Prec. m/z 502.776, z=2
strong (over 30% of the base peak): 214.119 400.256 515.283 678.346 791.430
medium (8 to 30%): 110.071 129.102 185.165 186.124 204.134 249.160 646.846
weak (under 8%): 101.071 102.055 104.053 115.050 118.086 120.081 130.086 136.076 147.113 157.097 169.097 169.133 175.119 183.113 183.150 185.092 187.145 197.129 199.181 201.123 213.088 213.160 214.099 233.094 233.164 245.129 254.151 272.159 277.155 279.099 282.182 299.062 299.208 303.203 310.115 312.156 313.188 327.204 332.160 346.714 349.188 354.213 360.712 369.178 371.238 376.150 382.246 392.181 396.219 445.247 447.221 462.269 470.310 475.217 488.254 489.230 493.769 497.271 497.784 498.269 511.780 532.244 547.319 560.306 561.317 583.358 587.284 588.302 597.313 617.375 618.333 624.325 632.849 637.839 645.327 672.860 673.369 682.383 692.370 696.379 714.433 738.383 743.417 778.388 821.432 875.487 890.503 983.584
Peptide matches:
1. GGVLYDPVGK | 99%
Formula: C46H73N11O14; Explained intensity: 75%; Cleavages seen: 8 of 9; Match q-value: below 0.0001; Source protein: Methylmalonyl-CoA mutase (Amuc_1984, B2UNS9); Location: 179-188; Neutral mass: 1003.537 Da; Order not fixed by the main ion series: none
Peak labels:
y1: 147.113
y2: 204.134
y3: 303.203
y4: 400.256
y5: 515.283
y6: 678.346
y7: 791.430
y7 2+: 396.219
y8: 890.503
b2: 115.050
b3: 214.119
b4: 327.204
y1-H2O: 129.102
y1-NH3: 130.086
y4-H2O: 382.246
y5-H2O: 497.271
b6-H2O: 587.284
a3: 186.124
a4: 299.208
prec-H2O 2+: 493.769
int(GV): 157.097
int(PV-CO): 169.133
int(DP-CO): 185.092
int(VL-CO): 185.165
int(PV): 197.129
int(DP): 213.088
int(VL): 213.160
int(LY-CO): 249.160
int(PVG): 254.151
int(LY): 277.155
int(YD): 279.099
int(DPV): 312.156
int(DPVG): 369.178
int(YDP): 376.150
int(LYD): 392.181
int(YDPV): 475.217
imm Y: 136.076

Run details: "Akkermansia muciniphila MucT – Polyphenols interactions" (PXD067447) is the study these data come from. The biological source of the sample is Akkermansia muciniphila ATCC BAA-835. Conditions of this sample: strain: MucT (ATCC BAA-835); material: cells; medium: basal medium; treatment: vehicle control; time: 21 h. Digestion: trypsin. Setup: Orbitrap Exploris 480, HCD.